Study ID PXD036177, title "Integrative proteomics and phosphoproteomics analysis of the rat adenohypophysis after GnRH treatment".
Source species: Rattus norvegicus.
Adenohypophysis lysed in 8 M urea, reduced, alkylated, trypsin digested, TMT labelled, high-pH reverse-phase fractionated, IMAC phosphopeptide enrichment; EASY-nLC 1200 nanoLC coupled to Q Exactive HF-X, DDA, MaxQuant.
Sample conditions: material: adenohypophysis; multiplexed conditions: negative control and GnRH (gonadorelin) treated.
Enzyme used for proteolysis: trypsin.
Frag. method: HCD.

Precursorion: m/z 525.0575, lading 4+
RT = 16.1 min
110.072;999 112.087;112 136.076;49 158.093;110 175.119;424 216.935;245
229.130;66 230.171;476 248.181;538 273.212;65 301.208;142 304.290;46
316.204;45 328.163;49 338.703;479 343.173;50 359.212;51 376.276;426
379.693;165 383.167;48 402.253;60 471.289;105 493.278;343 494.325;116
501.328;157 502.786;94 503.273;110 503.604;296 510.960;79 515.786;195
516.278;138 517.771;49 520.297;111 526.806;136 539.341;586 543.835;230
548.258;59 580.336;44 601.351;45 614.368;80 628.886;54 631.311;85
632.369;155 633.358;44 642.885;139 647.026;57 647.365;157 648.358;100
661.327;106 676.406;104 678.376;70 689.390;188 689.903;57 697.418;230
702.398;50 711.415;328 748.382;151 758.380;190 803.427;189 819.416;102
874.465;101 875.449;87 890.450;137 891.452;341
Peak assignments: 110.072 [imm H], 136.076 [imm Y], 230.171 [intact tag], 338.703 [y3++], 359.212 [b1], 376.276 [y1], 520.297 [b9+++], 539.341 [y2], 543.835 [b5++], 580.336 [y10+++], 601.351 [b3], 642.885 [b7++], 676.406 [y3], 702.398 [b8-H2O++], 711.415 [b8++]
Match: [+229.1629]-ELEQK[+229.1629]PTHHYK[+229.1629]
Chance of being right: 0.99
Mods: a TMT 6/10/11-plex tag on the N-terminus, a TMT 6/10/11-plex tag on K5 and a TMT 6/10/11-plex tag on K11
Theoretical neutral mass: 2096.1987 Da
Precursor mass error: +1.0 ppm
Bonds covered: 7 of 10
Species: Rattus norvegicus
Neutral mass: 2096.201 Da
Stretches of unproven order: L2-E3, Q4-K5, P6-T7
Probable second peptide in the scan: [+229.1629]-ATVMGNAR/2 at m/z 524.79, with 175.119 [y1], 402.253 [b2], 501.328 [b3], 548.258 [y5], 632.369 [b4], 689.390 [b5], 748.382 [y7], 803.427 [b6], 874.465 [b7]